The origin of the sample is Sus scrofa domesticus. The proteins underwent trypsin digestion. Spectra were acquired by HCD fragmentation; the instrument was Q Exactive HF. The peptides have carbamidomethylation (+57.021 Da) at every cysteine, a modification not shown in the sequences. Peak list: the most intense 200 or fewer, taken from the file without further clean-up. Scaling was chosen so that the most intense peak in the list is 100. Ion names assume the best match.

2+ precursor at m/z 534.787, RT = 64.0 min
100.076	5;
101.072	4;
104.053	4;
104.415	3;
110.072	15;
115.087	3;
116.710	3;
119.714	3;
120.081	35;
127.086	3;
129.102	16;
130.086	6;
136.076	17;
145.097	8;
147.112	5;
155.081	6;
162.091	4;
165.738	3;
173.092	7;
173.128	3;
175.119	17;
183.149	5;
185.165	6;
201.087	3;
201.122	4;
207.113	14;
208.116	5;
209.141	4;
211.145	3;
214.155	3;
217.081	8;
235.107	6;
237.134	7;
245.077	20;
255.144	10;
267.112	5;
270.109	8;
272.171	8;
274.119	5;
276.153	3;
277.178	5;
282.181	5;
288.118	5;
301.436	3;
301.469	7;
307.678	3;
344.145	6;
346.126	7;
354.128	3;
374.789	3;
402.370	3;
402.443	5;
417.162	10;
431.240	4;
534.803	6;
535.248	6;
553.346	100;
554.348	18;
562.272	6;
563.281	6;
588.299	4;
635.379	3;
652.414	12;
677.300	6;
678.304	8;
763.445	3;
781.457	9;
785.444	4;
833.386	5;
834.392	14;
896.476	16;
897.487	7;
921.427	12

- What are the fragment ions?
  175.119 → y1 +R
272.171 → y2 +P
553.346 → y5 +PLA
277.178 → y5++
652.414 → y6 +V
781.457 → y7 +E
896.476 → y8 +D
173.092 → b2 +AT
288.118 → b3 +D
417.162 → b4 +E
255.144 → y2-NH3
763.445 → y7-H2O
155.081 → b2-H2O
270.109 → b3-H2O
145.097 → a2
183.149 → int. PL-CO
211.145 → int. PL
217.081 → int. TD
245.077 → int. DE
282.181 → int. PLA
344.145 → int. DEV
346.126 → int. TDE
554.348 → y5 iso1
897.487 → y8 iso1

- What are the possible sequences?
  ATDEVPLAPR (prob. 99%)

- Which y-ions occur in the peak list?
  y1, y2, y5, y6, y7 and y8.